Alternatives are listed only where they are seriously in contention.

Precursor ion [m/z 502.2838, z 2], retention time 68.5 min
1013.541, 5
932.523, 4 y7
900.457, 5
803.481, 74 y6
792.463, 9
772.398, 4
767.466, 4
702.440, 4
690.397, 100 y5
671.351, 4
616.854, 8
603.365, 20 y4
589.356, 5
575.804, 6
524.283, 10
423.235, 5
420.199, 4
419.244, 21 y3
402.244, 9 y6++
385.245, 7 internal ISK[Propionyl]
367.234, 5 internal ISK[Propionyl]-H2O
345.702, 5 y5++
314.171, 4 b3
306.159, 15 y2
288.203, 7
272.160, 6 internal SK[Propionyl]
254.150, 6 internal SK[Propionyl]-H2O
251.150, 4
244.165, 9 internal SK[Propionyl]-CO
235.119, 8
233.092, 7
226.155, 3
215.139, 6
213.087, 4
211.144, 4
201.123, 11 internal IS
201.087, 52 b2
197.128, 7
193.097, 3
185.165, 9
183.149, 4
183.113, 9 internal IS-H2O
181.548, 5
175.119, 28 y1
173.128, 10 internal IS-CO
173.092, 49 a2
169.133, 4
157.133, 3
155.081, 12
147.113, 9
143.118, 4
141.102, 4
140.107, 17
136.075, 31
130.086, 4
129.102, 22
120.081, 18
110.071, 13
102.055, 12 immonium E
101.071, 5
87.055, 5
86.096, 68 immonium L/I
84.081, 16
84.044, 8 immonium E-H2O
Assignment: AEISK[Propionyl]IMR (high)
Formula: C43H78N12O13S
Calculated mass: 1002.5532 Da
Matched intensity: 63%
Species: Homo sapiens

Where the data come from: The study's record names Escherichia coli and Homo sapiens. The sample: strain: A549; material: cells; treatment: 4% formaldehyde fixation; dose: 1 mM labeling reagent; time: 30 min labeling; medium: Ham's F-12K with 10% FBS. The digest was prepared with trypsin. Setup: Orbitrap Eclipse, HCD.